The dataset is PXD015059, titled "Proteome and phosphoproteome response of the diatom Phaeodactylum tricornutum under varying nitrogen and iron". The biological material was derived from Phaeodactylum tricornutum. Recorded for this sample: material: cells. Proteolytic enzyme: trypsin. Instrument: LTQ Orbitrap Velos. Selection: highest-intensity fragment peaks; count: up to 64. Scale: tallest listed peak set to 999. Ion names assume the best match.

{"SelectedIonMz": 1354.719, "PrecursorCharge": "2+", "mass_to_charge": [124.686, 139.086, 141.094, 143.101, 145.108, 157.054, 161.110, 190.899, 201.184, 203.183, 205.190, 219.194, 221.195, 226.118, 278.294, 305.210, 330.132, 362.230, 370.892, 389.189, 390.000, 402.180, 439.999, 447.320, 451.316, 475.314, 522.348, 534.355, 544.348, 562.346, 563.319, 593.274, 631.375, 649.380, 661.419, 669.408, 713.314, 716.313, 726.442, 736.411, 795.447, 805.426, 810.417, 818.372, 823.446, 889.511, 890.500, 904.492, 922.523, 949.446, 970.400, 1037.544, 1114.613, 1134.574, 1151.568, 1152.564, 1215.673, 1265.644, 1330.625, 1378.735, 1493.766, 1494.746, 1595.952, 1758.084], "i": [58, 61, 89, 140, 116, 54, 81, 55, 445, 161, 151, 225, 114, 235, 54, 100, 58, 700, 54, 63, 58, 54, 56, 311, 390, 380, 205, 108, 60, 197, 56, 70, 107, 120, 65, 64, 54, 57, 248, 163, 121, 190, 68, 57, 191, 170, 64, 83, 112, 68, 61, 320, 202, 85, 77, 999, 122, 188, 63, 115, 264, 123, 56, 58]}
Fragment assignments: int. PQ 226.118 | cleaved tag 305.210 | b1 362.230 | a2 447.320 | y1 451.316 | b2 475.314 | y2 522.348 | a3 534.355 | b3-H2O 544.348 | b3 562.346 | b4-H2O 631.375 | b4 649.380 | y4 726.442 | b5 736.411 | a6 795.447 | b6-H2O 805.426 | b6 823.446 | y5 889.511 | b7-H2O 904.492 | b7 922.523 | b8 1037.544 | y7 1114.613 | b9-H2O 1134.574 | b9 1152.564 | y8 1215.673 | b10 1265.644 | b11 1378.735 | b12 1493.766
Possible peptides: {"(itraq8)-GLSSSSVDDILDTPQYGFAK(itraq8)": "confident"}
Formula: C106[13C]14H190N28[15N]2O40 | Intensity explained: 67% | Bond coverage: 17 of 19 | From protein: Uncharacterized protein (PHATRDRAFT_54686, B7G2A6) | Position in protein: 356-375 | Taxon: Phaeodactylum tricornutum